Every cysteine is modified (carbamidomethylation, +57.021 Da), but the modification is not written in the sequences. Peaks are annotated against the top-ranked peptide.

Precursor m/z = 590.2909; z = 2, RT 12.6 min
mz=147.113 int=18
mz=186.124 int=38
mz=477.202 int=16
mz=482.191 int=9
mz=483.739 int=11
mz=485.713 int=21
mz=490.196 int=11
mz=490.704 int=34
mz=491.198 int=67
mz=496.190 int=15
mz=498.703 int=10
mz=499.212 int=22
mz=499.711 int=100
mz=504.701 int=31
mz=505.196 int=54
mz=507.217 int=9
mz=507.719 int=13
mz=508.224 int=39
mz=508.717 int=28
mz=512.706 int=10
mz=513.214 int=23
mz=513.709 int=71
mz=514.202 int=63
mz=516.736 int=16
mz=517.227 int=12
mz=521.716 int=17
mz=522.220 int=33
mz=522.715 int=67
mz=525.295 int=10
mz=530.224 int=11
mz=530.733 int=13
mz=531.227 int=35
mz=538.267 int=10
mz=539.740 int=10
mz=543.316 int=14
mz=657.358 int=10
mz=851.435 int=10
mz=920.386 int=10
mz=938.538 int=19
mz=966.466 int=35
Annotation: 186.124 a(2) | 966.466 y(9) | 147.113 y(1) | 543.316 y(5) | 483.739 y(9)^2+ | 851.435 y(8) | 657.358 y(6) | 920.386 b(9)
ID: NVDGHNPDAIK
Assignment confidence: 0.99
Modifications: none
Theoretical neutral mass: 1178.5680 Da
Cleavages seen: 6 of 10
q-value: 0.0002
Observed mass: 1178.567 Da

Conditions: Proteins were subjected to digestion with trypsin. MS2 spectra: HCD, acquired on LTQ Orbitrap Elite.